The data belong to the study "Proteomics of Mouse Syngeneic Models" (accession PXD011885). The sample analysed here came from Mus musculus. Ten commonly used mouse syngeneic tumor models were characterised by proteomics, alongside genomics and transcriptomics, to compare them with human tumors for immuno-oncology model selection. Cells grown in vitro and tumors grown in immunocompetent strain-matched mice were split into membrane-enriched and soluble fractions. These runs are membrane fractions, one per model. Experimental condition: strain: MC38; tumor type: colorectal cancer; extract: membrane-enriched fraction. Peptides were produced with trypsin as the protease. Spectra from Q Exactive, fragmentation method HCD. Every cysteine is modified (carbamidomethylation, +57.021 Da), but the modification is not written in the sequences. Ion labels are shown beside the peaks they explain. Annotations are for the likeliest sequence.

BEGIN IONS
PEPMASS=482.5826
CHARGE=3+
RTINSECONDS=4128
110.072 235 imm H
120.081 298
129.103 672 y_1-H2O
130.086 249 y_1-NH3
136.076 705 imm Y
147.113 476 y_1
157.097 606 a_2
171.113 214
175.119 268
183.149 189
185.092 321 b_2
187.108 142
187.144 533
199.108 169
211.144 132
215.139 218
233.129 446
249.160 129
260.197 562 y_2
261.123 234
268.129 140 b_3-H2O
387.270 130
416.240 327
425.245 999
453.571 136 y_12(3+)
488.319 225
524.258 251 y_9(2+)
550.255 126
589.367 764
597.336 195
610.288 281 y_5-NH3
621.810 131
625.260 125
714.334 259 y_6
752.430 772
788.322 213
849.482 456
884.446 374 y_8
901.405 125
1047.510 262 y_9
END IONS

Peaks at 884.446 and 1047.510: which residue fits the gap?
The step is 163.064; tyrosine (Y) has residue mass 163.063 and matches it.

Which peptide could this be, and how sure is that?
1. SPTLYGISHDDLK (prob. 99%)